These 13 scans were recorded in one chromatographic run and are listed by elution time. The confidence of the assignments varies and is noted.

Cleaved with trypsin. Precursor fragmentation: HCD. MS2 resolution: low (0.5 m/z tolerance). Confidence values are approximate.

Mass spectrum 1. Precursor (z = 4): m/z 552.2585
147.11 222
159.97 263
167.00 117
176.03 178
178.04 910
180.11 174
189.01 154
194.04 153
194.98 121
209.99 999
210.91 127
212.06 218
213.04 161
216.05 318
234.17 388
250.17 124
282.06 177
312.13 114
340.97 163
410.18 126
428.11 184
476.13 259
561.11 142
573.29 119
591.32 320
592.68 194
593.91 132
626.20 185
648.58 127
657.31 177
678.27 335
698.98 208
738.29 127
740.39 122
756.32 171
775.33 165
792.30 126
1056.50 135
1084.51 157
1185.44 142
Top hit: KTSQLTDH(cam)SEETNSDELSK
Assignment confidence: 35%
Other candidates: KTSQLTDHSE(cam)ETNSDELSK (prob. 15%); (cam)-KTSQLTDHSEETNSDELSK (prob. 10%); KTSQLTD(cam)HSEETNSDELSK (prob. 5%)
The fragments leave the site open.
Peak labels for the first candidate: {"y1+": 147.11, "b2-H2O+": 212.06, "y2+": 234.17, "y4+": 476.13, "y5-H2O+": 573.29, "y5+": 591.32, "b10++": 592.68, "b11++": 657.31, "y6+": 678.27, "b12-H2O++": 698.98, "y7-NH3+": 775.33, "y7+": 792.30}

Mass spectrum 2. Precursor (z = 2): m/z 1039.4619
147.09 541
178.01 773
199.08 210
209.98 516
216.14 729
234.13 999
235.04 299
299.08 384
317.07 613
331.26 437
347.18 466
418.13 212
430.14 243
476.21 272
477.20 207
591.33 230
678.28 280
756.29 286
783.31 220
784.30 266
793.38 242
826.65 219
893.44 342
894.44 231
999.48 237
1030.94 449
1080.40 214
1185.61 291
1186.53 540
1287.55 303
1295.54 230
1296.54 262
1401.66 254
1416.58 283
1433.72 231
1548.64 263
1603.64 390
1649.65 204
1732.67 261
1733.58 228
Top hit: TSQLTDHSEE(cam)TNSDELSK
Assignment confidence: 65%
Other candidates: TSQLTDHSE(cam)ETNSDELSK (prob. 5%)
The fragments leave the site open.
Peak labels for the first candidate: {"y1+": 147.09, "y2-H2O+": 216.14, "y2+": 234.13, "b3-H2O+": 299.08, "b3+": 317.07, "y3+": 347.18, "b4+": 430.14, "y4+": 476.21, "y5+": 591.33, "y6+": 678.28, "b7+": 783.31, "y8+": 893.44, "y8+ iso1": 894.44, "b9+": 999.48, "b10+": 1185.61, "y11+": 1295.54}

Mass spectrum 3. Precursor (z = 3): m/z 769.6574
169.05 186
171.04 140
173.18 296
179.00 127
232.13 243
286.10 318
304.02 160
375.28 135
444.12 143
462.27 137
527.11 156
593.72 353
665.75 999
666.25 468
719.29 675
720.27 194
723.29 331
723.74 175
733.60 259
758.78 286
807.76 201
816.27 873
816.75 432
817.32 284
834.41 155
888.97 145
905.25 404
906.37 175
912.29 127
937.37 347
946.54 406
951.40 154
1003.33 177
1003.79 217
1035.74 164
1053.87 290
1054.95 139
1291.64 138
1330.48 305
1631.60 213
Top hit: LSTDC(cam)VDADGSSH(cam)ADGAEWTR
Assignment confidence: 70%
Other candidates: none in contention
Peak labels: {"a2+": 173.18, "y3-H2O+ or y12+++": 444.12, "y3+": 462.27, "y10++": 593.72, "y12++": 665.75, "y6+": 719.29, "y6+ iso1": 720.27, "y13++": 723.29, "y14++": 758.78, "y15-NH3++ or y15-H2O++": 807.76, "y15++": 816.27, "y7+": 834.41, "y8+": 905.25, "y8+ iso1": 906.37, "y18++": 1003.79, "y19++": 1053.87, "y12+": 1330.48, "y15+": 1631.60}

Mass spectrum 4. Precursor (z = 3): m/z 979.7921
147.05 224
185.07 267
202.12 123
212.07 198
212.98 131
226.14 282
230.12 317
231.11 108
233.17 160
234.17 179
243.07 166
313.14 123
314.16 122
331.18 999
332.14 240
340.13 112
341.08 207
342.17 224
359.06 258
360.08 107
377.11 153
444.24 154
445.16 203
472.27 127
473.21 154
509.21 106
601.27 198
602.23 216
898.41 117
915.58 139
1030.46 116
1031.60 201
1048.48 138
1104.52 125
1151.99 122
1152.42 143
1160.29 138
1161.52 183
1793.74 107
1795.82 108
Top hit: QTFLEPQNSVSSEETDDN(deam)KQNTLPSK
Assignment confidence: 75%
Other candidates: QTFLEPQNSVSSEETDDNKQN(deam)TLPSK (prob. 5%); QTFLEPQNSVSSEETDDNKQ(deam)NTLPSK (prob. 5%)
The fragments leave the site open.
Peak labels for the first candidate: {"y1+": 147.05, "a2+": 202.12, "b2-H2O+": 212.07, "b2+": 230.12, "y2+": 234.17, "y3-H2O+": 313.14, "y3+": 331.18, "b3+": 377.11, "y4+": 444.24, "b4-H2O+": 472.27, "b4-NH3+": 473.21, "b5-H2O+": 601.27, "b5-NH3+": 602.23, "y8-NH3+": 898.41, "y8+": 915.58, "y9+": 1030.46, "y21++": 1160.29, "y16+": 1793.74}

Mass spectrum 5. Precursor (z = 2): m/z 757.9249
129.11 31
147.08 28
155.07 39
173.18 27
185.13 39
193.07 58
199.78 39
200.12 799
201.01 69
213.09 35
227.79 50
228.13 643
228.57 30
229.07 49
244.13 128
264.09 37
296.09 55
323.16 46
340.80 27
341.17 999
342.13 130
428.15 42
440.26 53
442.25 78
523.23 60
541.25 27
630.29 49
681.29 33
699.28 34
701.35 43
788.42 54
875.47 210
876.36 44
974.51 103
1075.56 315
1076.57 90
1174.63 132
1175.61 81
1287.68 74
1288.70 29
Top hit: DGKRRPGPGPGVPPK
Assignment confidence: 25%
Other candidates: PDQPLKVMPAPPPK (prob. 10%)
More than one sequence is compatible with the scan.
Peak labels for the first candidate: {"y1-H2O+": 129.11, "y1+": 147.08, "b2-H2O+": 155.07, "b2+": 173.18, "y2+": 244.13, "y3-H2O+": 323.16, "y3+": 341.17, "y9-NH3+": 788.42, "b11+": 1075.56, "b11+ iso1": 1076.57, "b12+": 1174.63, "b12+ iso1": 1175.61}

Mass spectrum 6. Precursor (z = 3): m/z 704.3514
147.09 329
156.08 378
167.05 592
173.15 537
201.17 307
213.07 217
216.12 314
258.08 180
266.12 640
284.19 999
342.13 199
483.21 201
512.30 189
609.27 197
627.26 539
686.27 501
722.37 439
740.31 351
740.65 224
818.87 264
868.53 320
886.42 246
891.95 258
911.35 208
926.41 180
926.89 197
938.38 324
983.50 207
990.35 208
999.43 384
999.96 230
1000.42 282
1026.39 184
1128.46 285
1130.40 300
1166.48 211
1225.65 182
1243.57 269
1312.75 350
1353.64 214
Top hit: LSQEFH(cam)SLEDKLDLDHK
Assignment confidence: 40%
Other candidates: LSQE(cam)FHSLEDKLDLDHK (prob. 25%)
The fragments leave the site open.
Peak labels for the first candidate: {"y1+": 147.09, "a2+": 173.15, "b2+": 201.17, "y2-H2O+": 266.12, "y2+": 284.19, "y8-H2O++": 483.21, "y4+": 512.30, "y5-H2O+": 609.27, "y5+": 627.26, "b11++": 686.27, "y6+": 740.31, "y13-NH3++ or y13-H2O++": 818.87, "y7+": 868.53, "b7+": 886.42, "y14++": 891.95, "y8+": 983.50, "y16++": 999.96, "b9+": 1128.46, "y10+": 1225.65, "b10+": 1243.57, "y11+": 1312.75, "b11-H2O+": 1353.64}

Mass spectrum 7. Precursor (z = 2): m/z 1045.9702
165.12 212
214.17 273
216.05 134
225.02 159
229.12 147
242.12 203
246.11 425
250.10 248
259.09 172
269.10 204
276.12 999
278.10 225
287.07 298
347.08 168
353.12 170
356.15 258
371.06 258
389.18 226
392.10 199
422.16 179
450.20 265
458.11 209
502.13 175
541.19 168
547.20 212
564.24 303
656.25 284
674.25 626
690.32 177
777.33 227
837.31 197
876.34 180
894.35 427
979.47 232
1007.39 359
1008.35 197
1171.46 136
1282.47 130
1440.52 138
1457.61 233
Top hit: ATNYNPGSESTDYGIFQIN
Assignment confidence: 90%
Other candidates: none in contention
Specificity: one end was not made by the enzyme
Peak labels: {"y2-NH3+": 229.12, "y2+": 246.11, "a3+": 259.09, "b3-H2O+": 269.10, "b3+": 287.07, "y3-H2O+": 356.15, "a4+": 422.16, "b4+": 450.20, "b5-NH3+": 547.20, "b5+": 564.24, "a7+": 690.32, "a8+": 777.33, "b14-NH3+": 1440.52, "b14+": 1457.61}

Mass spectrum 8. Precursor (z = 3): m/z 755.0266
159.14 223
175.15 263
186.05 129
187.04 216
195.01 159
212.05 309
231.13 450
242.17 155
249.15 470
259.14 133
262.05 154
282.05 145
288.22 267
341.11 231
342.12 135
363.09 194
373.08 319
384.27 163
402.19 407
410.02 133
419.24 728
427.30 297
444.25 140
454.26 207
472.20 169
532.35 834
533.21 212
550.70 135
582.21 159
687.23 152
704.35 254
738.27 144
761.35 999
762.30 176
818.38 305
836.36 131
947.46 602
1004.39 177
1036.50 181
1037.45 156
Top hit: NPELQVDFGTGTGEGGD(cam)IPFR
Assignment confidence: 40%
Other candidates: NPELQVD(cam)FGTGTGEGGDIPFR (prob. 15%); NPELQVDFGTGTGE(cam)GGDIPFR (prob. 15%)
The fragments leave the site open.
Peak labels for the first candidate: {"y1+": 175.15, "b2-NH3+": 195.01, "b2+": 212.05, "b3+": 341.11, "y3-NH3+": 402.19, "y3+": 419.24, "b4+": 454.26, "b8++": 472.20, "y4+": 532.35, "y4+ iso1": 533.21, "b5+ or y11++": 582.21, "y5-NH3+": 687.23, "y5+": 704.35, "y6+": 761.35, "y6+ iso1": 762.30, "y7+": 818.38, "y8+": 947.46, "y9+": 1004.39}

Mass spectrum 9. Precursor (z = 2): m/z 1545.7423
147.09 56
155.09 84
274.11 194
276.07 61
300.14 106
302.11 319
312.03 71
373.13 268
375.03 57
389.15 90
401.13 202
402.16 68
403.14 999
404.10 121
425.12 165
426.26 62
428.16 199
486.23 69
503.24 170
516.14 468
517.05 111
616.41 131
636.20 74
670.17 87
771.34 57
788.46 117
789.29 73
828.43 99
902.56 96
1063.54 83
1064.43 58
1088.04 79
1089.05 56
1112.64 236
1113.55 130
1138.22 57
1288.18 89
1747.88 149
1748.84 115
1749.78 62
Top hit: C(pyrocam)VC(cam)LPGFVPSDKPNYC(cam)TPLNTALNLEK
Assignment confidence: 75%
Other candidates: none in contention
Peak labels: {"y1+": 147.09, "y2+": 276.07, "a3+": 375.03, "y3+": 389.15, "b3+": 403.14, "b3+ iso1": 404.10, "y4-NH3+": 486.23, "y4+": 503.24, "b4+": 516.14, "b4+ iso1": 517.05, "y5+": 616.41, "b6+": 670.17, "y7-NH3+": 771.34, "y7+": 788.46, "y8+": 902.56, "y19++": 1088.04, "y10+": 1112.64, "y10+ iso1": 1113.55, "y23++": 1288.18, "y15+": 1747.88, "y15+ iso1": 1748.84}

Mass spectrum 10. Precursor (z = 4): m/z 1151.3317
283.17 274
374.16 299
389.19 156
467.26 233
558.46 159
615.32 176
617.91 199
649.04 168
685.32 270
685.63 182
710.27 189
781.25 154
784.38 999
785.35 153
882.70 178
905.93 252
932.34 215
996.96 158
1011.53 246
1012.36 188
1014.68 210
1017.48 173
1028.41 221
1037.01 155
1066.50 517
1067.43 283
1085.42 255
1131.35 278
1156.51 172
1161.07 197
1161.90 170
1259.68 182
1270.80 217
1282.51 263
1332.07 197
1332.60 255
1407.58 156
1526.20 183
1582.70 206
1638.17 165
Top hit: LHTDAFVPGQPFELQFLVLENE(cam)YQVFVNNKPIC(cam)QFAHR
Assignment confidence: 15%
Other candidates: LHTDAFVPGQPFELQFLVLENEYQVFVNNKPIC(cam)QFAH(cam)R (prob. 15%)
The fragments leave the site open.
Peak labels for the first candidate: {"b4+": 467.26, "b6+": 685.32, "b7+": 784.38, "b7+ iso1": 785.35, "y24+++": 1017.48, "y8+": 1028.41, "b10+": 1066.50, "b10+ iso1": 1067.43, "y9+": 1156.51, "y18++": 1161.07, "y21++": 1332.07, "b35+++": 1407.58, "y24++": 1526.20, "y25++": 1582.70}

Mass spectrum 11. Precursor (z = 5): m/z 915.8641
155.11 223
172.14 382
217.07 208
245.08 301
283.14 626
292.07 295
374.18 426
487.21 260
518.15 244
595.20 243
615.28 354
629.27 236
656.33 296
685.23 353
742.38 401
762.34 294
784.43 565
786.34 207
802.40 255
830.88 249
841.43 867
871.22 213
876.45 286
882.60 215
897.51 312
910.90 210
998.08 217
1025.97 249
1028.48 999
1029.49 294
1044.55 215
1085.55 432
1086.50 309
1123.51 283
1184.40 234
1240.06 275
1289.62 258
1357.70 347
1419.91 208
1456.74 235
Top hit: LH(cam)TDAFVPGQPFELQFLVLENEYQVFVNSKPIC(cam)QFAHR
Assignment confidence: 20%
Other candidates: (cam)-LHTDAFVPGQPFELQFLVLENEYQVFVNSKPIC(cam)QFAHR (prob. 15%)
The fragments leave the site open.
Peak labels for the first candidate: {"b5+": 595.20, "b6+": 742.38, "y13++": 802.40, "b7+": 841.43, "y8+": 1028.48, "y8+ iso1": 1029.49, "b10+": 1123.51, "y20++": 1240.06, "y21++": 1289.62, "y11+": 1357.70, "y23++": 1419.91, "y12+": 1456.74}

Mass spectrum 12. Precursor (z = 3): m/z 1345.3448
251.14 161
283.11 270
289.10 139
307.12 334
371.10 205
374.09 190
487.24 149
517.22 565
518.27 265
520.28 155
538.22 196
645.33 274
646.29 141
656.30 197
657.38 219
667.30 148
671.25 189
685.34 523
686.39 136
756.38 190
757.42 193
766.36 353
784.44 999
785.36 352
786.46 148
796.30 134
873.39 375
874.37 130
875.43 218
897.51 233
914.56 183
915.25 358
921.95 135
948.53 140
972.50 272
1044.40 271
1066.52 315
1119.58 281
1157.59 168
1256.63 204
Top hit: LHTDAFVPGQPFELQFLVLENEYQVFVNNKPIC(cam)Q
Assignment confidence: 90%
Other candidates: none in contention
Specificity: one end was not made by the enzyme
Peak labels: {"b2+": 251.14, "y2-H2O+": 289.10, "y2+": 307.12, "y4+": 517.22, "y4+ iso1": 518.27, "b5-H2O+": 520.28, "b5+": 538.22, "y5+": 645.33, "y5+ iso1": 646.29, "b12++": 656.30, "a6+": 657.38, "b6-H2O+": 667.30, "b6+": 685.34, "b6+ iso1": 686.39, "a7+": 756.38, "b7-H2O+": 766.36, "b7+": 784.44, "b7+ iso1": 785.36, "y7+": 873.39, "y7+ iso1": 874.37, "b16++": 914.56, "y8+": 972.50, "b10+": 1066.52, "y9+": 1119.58}

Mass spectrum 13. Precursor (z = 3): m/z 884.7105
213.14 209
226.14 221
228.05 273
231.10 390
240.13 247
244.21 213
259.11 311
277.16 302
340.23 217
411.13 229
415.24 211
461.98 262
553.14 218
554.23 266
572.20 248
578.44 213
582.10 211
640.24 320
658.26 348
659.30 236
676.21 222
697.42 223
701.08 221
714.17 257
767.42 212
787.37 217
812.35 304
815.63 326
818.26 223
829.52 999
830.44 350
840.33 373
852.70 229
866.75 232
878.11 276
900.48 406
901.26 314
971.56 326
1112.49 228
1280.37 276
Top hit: no reliable match